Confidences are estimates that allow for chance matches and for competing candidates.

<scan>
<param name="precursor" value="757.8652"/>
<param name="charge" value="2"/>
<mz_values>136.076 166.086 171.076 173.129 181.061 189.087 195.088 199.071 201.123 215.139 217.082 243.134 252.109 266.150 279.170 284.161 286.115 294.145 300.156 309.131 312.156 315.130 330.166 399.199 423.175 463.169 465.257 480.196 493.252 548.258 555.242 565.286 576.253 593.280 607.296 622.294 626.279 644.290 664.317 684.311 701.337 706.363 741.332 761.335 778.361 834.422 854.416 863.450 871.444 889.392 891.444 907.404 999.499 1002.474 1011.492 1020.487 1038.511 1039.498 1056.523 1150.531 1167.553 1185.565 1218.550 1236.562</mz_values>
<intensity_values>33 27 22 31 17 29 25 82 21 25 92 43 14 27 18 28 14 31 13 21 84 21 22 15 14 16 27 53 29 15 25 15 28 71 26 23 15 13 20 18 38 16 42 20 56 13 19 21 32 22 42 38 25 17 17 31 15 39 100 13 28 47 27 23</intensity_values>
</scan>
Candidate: ESIEGGAIGHNGNLF (confidence 99%)
Calculated mass: 1513.7161 Da | Precursor mass error: -0.2 ppm | Backbone bonds with an ion: 8 of 14 | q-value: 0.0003 | Organism: Caenorhabditis elegans | Precursor neutral mass: 1513.716 Da
Interpreted peaks: 166.086 -> y1; 173.129 -> int. SI-CO; 189.087 -> a2; 195.088 -> int. GH; 199.071 -> b2-H2O; 201.123 -> int. SI; 215.139 -> int. IE-CO; 217.082 -> b2; 243.134 -> int. IE; 252.109 -> int. HN; 279.170 -> y2; 286.115 -> int. NGN; 300.156 -> int. IEG; 309.131 -> int. GHN; 312.156 -> b3-H2O; 315.130 -> int. EGGA; 330.166 -> b3; 399.199 -> int. NGNL; 423.175 -> int. HNGN; 555.242 -> b6-H2O; 593.280 -> y12²⁺; 626.279 -> b7-H2O; 644.290 -> b7; 684.311 -> y6-NH3; 701.337 -> y6; 741.332 -> y7-NH3; 854.416 -> y8-NH3; 871.444 -> y8; 999.499 -> y10; 1039.498 -> y11-NH3; 1056.523 -> y11; 1167.553 -> y12-H2O; 1185.565 -> y12; 1218.550 -> b13-H2O; 1236.562 -> b13

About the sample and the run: Sample origin: Caenorhabditis elegans. Sample details: strain: syp-4::ha(ie29); gfp::cosa-1(meIs8); genotype: HA-tagged SYP-4, GFP-tagged COSA-1; material: meiotic nuclei from germline; time: young adult (48 hours after L1); medium: peptone-enriched nematode growth medium with E. coli OP50; treatment: bait: anti-HA antibody (SYP-4::HA); extract: anti-HA immunoprecipitation, in-gel digestion. Proteolytic enzyme: chymotrypsin.